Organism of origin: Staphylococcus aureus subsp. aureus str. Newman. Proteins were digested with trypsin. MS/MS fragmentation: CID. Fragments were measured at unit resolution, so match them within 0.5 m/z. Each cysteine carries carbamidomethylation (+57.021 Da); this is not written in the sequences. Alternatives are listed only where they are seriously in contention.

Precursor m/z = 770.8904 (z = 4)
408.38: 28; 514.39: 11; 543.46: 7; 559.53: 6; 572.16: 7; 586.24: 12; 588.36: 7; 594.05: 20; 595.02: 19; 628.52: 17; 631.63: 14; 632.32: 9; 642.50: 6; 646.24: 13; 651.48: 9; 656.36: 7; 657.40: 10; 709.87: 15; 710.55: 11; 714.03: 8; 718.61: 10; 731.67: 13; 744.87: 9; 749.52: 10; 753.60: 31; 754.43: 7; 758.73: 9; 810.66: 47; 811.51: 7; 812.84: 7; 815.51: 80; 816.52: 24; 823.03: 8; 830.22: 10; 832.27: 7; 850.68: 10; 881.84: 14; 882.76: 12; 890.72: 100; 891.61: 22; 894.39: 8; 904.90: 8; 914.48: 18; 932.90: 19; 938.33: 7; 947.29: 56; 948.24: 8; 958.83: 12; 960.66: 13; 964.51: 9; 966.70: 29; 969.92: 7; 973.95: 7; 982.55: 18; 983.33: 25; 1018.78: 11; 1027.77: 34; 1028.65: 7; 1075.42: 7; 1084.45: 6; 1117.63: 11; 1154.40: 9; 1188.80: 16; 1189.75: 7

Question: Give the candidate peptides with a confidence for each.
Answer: SPTDMNKPFVAICNSYIDIVPGHVHLR
Est. probability: 0.99
Lower-ranked matches: none close

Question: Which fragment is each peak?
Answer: 718.61 (y6) | 815.51 (y7) | 914.48 (y8) | 572.16 (y10++) | 753.60 (y13++) | 810.66 (y14++) | 890.72 (y15++) | 947.29 (y16++) | 982.55 (y17++) | 1154.40 (y20++) | 850.68 (y22+++) | 894.39 (y23+++) | 646.24 (b6) | 1117.63 (b10) | 559.53 (b10++) | 1188.80 (b11) | 651.48 (b12++) | 832.27 (b15++) | 823.03 (b15-H2O++) | 408.38 (y7++ or y3-NH3) | 514.39 (y9++ or b5-H2O) | 1027.77 (y9 or b18++) | 816.52 (y7 iso1) | 1189.75 (b11 iso1)